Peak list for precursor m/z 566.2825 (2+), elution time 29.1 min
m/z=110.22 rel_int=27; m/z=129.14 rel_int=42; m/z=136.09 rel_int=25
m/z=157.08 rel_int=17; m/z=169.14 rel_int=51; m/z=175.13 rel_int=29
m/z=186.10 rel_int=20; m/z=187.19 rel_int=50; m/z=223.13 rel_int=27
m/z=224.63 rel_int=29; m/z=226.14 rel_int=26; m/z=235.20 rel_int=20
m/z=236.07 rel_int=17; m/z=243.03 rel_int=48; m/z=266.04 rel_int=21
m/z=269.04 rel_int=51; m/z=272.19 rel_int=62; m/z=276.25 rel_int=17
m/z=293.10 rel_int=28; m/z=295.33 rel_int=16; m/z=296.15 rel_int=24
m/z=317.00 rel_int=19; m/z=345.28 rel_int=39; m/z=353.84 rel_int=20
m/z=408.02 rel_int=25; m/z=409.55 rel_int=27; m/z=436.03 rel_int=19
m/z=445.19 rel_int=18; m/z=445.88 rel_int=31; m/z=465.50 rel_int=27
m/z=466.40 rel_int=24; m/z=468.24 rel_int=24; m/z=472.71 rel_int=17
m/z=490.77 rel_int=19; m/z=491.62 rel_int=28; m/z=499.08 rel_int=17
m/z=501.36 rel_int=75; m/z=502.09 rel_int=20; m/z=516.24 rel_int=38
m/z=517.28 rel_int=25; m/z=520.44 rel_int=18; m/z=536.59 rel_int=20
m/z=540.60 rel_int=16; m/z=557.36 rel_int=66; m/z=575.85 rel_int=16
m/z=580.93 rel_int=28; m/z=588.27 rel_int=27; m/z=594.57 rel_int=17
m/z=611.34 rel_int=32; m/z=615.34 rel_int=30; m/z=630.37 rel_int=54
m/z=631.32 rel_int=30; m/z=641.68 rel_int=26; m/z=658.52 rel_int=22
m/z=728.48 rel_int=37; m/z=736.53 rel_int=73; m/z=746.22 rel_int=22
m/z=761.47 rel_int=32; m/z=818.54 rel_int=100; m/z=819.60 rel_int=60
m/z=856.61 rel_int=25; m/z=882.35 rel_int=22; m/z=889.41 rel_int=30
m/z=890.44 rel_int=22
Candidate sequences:
- ANGAGMEGVAVR (99%)
Formula: C45H78N16O16S
Monoisotopic mass: 1130.5502 Da
Error: +0.2 ppm
Share of listed intensity explained: 34%
Bond coverage: 8 of 11
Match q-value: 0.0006
Peak identities: 818.54 [y_8]; 501.36 [y_5]; 557.36 [p-H2O^2+]; 819.60 [y_8 isotope]; 630.37 [y_6]; 169.14 [b_2-NH3]; 243.03 [b_3]; 345.28 [y_3]; 761.47 [y_7]; 889.41 [y_9]; 175.13 [y_1]; 226.14 [b_3-NH3]; 296.15 [b_4-H2O]; 890.44 [y_9 isotope]; 186.10 [b_2]

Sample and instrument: In terms of species, the sample is from Methylorubrum extorquens PA1. Conditions of this sample: strain: PA1; material: bacterial cells. Digestion was done with trypsin. Peptides were fragmented with HCD and the spectra were recorded on Orbitrap Fusion. The fragment scans are low resolution (about ±0.5 m/z).